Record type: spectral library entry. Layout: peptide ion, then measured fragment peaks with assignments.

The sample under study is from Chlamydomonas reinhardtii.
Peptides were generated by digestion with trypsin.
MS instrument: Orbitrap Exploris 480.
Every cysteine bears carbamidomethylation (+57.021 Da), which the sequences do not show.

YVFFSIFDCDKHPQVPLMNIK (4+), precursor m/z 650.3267
183.1498|6 = internal PL-28
185.1653|5
200.1395|5
201.1238|9 = internal SI
207.1134|6 = internal FS-28
211.1445|4 = internal PL
219.1495|11 = internal VF-28
226.1190|13 = internal PQ
231.1249|10
235.1085|8 = internal FS
235.1444|100 = a2
247.1444|5 = internal VF
249.1092|4
260.1972|7 = y2
263.1394|23 = b2
267.1494|44 = internal FF-28
275.1138|4
287.9879|15
295.1447|21 = internal FF
325.1866|4 = internal PQV
358.2111|5 = y6(2+)
364.1669|15 = internal FFS-18
374.2402|7 = y3
382.1774|13 = internal FFS
387.0570|15
456.2276|8 = internal PLMN
505.2793|5 = y4
520.3022|11 = y9(2+)
523.2086|4
541.3177|5
569.3115|9 = internal PLMNI
582.2817|4
614.9734|5
634.3045|10
638.2353|7
681.3433|7 = y17(3+)
715.4179|44 = y6
730.3655|6 = y18(3+)
767.3509|4
768.3570|8
769.3618|8
779.3884|4 = y19(3+)
779.7230|13
785.3053|15
790.4067|7 = y13(2+)
792.3619|5
814.4912|9 = y7
847.9229|14 = y14(2+)
864.4083|4
882.3815|7
883.3839|14
884.3860|20
921.4556|31 = y15(2+)
942.5449|4 = y8
977.9992|10 = y16(2+)
985.4172|12
993.4653|4
1021.5168|17 = y17(2+)
1039.5986|34 = y9
1095.0460|7 = y18(2+)
1127.4944|7
1132.4811|7
1176.6547|7 = y10
1327.6139|6
Est. probability: 0.99

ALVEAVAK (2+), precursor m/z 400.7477
129.1027|8 = y1-18
130.0866|4 = y1-17
143.1185|3 = internal AV-28
147.1133|10 = y1
157.1341|100 = a2
171.1134|3 = internal AV
175.1197|5
181.0981|2
185.1290|41 = b2
185.1652|10 = internal LV-28
197.1291|2
200.1398|3 = y2-18
201.0874|4 = internal EA
201.1238|7 = y2-17
209.0923|2
213.1601|4 = internal LV
215.1395|2
218.1503|25 = y2
229.1186|14 = internal VE
239.1762|1
242.1505|1 = internal AVA
254.1505|1
272.1725|1
282.1454|3 = internal VEA-18
284.1978|2 = b3
300.1559|30 = internal VEA
308.6873|2 = y6(2+)
317.2189|10 = y3
353.1820|1
361.1988|7
365.2287|2 = y7(2+)
371.1929|8 = internal EAVA
371.2294|6 = y4-17
388.2560|21 = y4
413.2408|2 = b4
425.2391|1
442.2683|2
470.2605|3
472.2880|1
476.2268|4
499.2886|6 = y5-18
517.2987|39 = y5
559.3204|3
573.3724|2
575.2949|3
616.3672|85 = y6
729.4515|7 = y7
Est. probability: 0.99

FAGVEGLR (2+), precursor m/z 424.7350
136.0762|15
141.1028|7
143.1186|3
147.1133|24
157.1346|4
158.0932|4 = y1-17
159.0927|5
159.1133|17
169.0976|6
175.1194|20 = y1
186.1241|28
187.0875|3
187.1088|3
191.1183|47 = a2
200.1399|3
215.1395|5
219.1130|18 = b2
234.1455|7
249.1096|6
258.1246|9 = b3-18
260.1974|11
261.9738|4
264.9877|5
276.1345|9 = b3
312.1536|8
328.1999|4 = y3-17
343.1813|9
345.2246|15 = y3
347.2089|3
349.0060|5
376.9997|6
389.1666|3
395.2058|3
400.1906|5
400.5240|3
406.9207|8
408.1273|14
408.8989|11
410.8828|4
457.2427|3 = y4-17
474.2677|23 = y4
475.7211|10
486.0547|4
494.2747|5
528.0657|3
549.1600|5
556.0613|5
573.3370|7 = y5
588.3043|4
607.3608|5
613.3350|3 = y6-17
630.3576|100 = y6
636.1897|24
639.3498|3
645.3348|3
662.3641|17
666.3463|8
674.3417|4
678.3481|3
685.3587|3
701.3949|47 = y7
735.2641|4
735.3717|6
737.3821|10
Est. probability: 0.99